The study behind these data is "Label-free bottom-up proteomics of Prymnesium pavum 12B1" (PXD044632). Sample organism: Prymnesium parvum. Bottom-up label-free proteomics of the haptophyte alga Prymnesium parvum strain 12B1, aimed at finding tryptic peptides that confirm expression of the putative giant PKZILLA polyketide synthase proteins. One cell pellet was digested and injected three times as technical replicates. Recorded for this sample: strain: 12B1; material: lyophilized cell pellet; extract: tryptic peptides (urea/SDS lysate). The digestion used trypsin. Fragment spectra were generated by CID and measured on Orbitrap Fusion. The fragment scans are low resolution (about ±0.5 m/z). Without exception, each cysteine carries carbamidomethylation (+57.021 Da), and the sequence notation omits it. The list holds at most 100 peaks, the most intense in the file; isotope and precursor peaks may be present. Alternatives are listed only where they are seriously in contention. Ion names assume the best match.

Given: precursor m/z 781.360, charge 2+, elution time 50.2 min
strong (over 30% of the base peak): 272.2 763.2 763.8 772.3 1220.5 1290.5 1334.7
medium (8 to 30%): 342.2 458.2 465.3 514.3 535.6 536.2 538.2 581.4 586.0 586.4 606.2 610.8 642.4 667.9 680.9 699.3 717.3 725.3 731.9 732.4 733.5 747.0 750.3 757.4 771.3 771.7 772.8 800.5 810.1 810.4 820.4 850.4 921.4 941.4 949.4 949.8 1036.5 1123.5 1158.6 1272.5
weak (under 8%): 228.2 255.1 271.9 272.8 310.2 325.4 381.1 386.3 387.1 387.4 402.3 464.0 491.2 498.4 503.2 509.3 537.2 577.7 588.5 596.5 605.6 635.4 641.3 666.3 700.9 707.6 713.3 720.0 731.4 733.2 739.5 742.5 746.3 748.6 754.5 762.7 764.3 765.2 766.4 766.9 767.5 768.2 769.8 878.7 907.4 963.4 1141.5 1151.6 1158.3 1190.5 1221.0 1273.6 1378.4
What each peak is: [(772.3, "precursor-H2O++"), (272.2, "y_2"), (1220.5, "y_11"), (1290.5, "b_12"), (1334.7, "y_12"), (717.3, "y_13++"), (342.2, "b_3"), (667.9, "y_12++"), (610.8, "y_11++"), (586.4, "y_5"), (1158.6, "b_11-NH3"), (725.3, "b_7-NH3"), (921.4, "y_8"), (1272.5, "b_12-H2O"), (1123.5, "y_10"), (820.4, "y_7"), (1036.5, "y_9"), (458.2, "y_4"), (228.2, "b_2"), (509.3, "b_5-NH3"), (641.3, "b_6"), (255.1, "y_2-NH3"), (742.5, "b_7")]
Peptide: QVNPSDTSFQADPR
P(correct): 99%
Modifications: none
Elemental formula: C65H100N20O25
Theoretical neutral mass: 1560.7168 Da
Intensity explained: 46%
Protein match: Hemerythrin-like domain-containing protein (AB1Y20_012473, A0AB34IKY2)
Organism: Prymnesium parvum